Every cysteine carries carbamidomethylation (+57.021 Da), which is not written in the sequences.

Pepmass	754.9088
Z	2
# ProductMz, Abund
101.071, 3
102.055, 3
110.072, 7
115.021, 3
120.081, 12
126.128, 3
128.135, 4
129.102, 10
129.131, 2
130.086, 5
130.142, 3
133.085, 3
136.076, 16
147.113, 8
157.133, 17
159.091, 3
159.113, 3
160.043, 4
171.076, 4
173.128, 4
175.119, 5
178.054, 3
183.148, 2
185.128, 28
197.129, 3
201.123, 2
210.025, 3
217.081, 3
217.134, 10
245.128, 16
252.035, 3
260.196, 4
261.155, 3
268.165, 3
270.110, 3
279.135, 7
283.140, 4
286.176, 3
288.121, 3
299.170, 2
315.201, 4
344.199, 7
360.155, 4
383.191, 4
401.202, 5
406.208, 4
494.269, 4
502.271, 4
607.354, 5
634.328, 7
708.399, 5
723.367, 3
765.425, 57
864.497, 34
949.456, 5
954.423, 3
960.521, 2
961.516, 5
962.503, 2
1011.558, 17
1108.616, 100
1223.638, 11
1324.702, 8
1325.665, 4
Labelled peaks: 1108.616 = y10, 765.425 = y7, 864.497 = y8, 185.128 = b2, 157.133 = a2, 1011.558 = y9, 245.128 = internal-PF, 120.081 = imm F, 1223.638 = y11, 217.134 = internal-PF-CO, 1324.702 = y12, 344.199 = internal-PFV, 175.119 = y1, 708.399 = y6, 401.202 = b4, 607.354 = y5, 494.269 = y4, 383.191 = b4-H2O, 360.155 = internal-DPF, 270.110 = internal-ATD-H2O, 288.121 = internal-ATD, 217.081 = internal-TD, 286.176 = b3, 268.165 = b3-H2O
Proposed sequence: IATDPFVGTLTFAR
Confidence: 99%
Elemental formula: C70H109N17O20
Theoretical neutral mass: 1507.8035 Da
Explained intensity: 69%
Backbone bonds with an ion: 10 of 13
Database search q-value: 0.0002
Neutral mass: 1507.803 Da
Order not shown by the fragments: I1-A2, T11-A13

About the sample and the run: Enzyme used for proteolysis: trypsin. Charge deconvolution was applied to those fragments whose charge was readable.